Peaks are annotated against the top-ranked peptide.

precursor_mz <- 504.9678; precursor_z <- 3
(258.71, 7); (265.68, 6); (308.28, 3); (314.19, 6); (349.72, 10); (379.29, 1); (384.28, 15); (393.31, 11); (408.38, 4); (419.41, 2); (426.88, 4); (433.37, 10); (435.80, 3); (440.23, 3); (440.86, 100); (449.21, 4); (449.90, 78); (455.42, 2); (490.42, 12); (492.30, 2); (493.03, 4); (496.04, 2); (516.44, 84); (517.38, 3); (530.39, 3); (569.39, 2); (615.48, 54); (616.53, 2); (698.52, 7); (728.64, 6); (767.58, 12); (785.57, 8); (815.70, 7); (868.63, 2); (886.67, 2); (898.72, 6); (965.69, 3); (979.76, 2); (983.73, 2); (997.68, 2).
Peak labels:
  440.86 b7-H2O++
  516.44 y4
  449.90 b7++
  615.48 y5
  384.28 b6-H2O++
  490.42 b8-H2O++
  767.58 b6-H2O
  393.31 b6++
  433.37 b2
  349.72 b5++
  785.57 b6
  698.52 b5
  258.71 y4++
  815.70 y7
  728.64 y6
  898.72 b7
  408.38 y7++
  308.28 y5++
  517.38 y4 13C
  530.39 b3
  965.69 y9-H2O
  886.67 y8
  616.53 y5 13C
  997.68 b8
  983.73 y9
  419.41 y3
Proposed peptide: (+304.21)-AGPPASIVPLMR 0.99
PTMs: a TMTpro tag on the N-terminus; Formula: C62[13C]7H118N16[15N]2O17S; Calculated monoisotopic mass: 1511.8819 Da; Error: -0.2 ppm; Explained intensity: 91%; Cleavages seen: 8 of 11; From protein: Serine/threonine-protein kinase PAK 4 (PAK4, O96013); Residues: 575-586; Residues the ladder does not order: A1-G2, L10-R12

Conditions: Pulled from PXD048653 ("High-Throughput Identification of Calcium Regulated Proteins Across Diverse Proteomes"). Species: Homo sapiens. Experimental condition: strain: HEK293T; material: cell lysate, soluble fraction after heating; treatment: thermal gradient 42-62 °C (PISA). Cleaved with trypsin. The instrument was Orbitrap Eclipse, and the fragmentation method was CID. Fragments were measured at unit resolution, so match them within 0.5 m/z.